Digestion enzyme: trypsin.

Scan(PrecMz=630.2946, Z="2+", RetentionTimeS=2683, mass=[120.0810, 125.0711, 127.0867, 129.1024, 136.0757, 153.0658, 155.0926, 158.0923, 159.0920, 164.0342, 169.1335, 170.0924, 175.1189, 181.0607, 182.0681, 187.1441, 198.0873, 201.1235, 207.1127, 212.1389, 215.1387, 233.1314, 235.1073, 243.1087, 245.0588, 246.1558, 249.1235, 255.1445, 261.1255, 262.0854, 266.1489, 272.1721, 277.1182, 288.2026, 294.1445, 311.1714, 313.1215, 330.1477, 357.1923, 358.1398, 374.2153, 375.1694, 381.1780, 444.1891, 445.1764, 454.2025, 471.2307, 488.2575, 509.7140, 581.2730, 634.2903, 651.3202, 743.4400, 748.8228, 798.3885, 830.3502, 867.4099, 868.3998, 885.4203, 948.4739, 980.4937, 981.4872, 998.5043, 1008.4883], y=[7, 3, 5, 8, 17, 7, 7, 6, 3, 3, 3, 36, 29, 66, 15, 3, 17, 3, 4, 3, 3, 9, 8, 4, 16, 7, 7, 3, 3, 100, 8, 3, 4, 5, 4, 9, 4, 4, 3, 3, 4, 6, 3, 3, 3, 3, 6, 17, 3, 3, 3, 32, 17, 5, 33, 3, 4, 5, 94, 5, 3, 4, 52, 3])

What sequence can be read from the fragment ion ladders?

The precursor appears at m/z 630.2946 with charge 2+; its neutral mass is 1258.575 Da.

Series: y; read from: C-terminus; start: water plus a proton (19.018):
y1 175.1189: +156.1011 = R
y2 246.1558: +71.0369 = A
y3 374.2153: +128.0595 = Q
y4 488.2575: +114.0422 = N
y5 651.3202: +163.0627 = Y
y6 798.3885: +147.0683 = F
y7 885.4203: +87.0318 = S
y8 998.5043: +113.0840 = L/I
MH+ exceeds the last y ion by 261.08, corresponding to a gap consistent with M(+15.99) + N

b series, N-terminal residue first, counted from a proton (1.007):
b2 262.0854: +261.0781 = a gap consistent with M(+15.99) + N
b3 375.1694: +113.0840 = L/I

Putting the steps together: <gap 261.0781>LSFYNQAR. This is not a full sequence. Mass does not tell L from I, so L stands for either.

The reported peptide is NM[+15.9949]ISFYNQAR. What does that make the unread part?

261.0781 Da is NM[+15.9949], whose residues add up to 261.078.
Whole peptide: calculated 1258.576 Da, measured 1258.575.

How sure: secure, 99%
Assigned peaks: 120.0810 -> immonium F | 136.0757 -> immonium Y | 158.0923 -> y1-NH3 | 175.1189 -> y1 | 198.0873 -> b2-CH4SO | 201.1235 -> int(IS) | 207.1127 -> int(SF-CO) | 233.1314 -> int(M[+15.9949]I-CO) | 235.1073 -> int(SF) | 243.1087 -> int(NQ) | 245.0588 -> b2-NH3 | 246.1558 -> y2 | 261.1255 -> int(M[+15.9949]I) | 262.0854 -> b2 | 311.1714 -> b3-CH4SO | 358.1398 -> b3-NH3 | 374.2153 -> y3 | 375.1694 -> b3 | 444.1891 -> b4-H2O | 445.1764 -> b4-NH3 | 471.2307 -> y4-NH3 | 488.2575 -> y4 | 634.2903 -> y5-NH3 | 651.3202 -> y5 | 798.3885 -> y6 | 867.4099 -> y7-H2O | 868.3998 -> y7-NH3 | 885.4203 -> y7 | 980.4937 -> y8-H2O | 981.4872 -> y8-NH3 | 998.5043 -> y8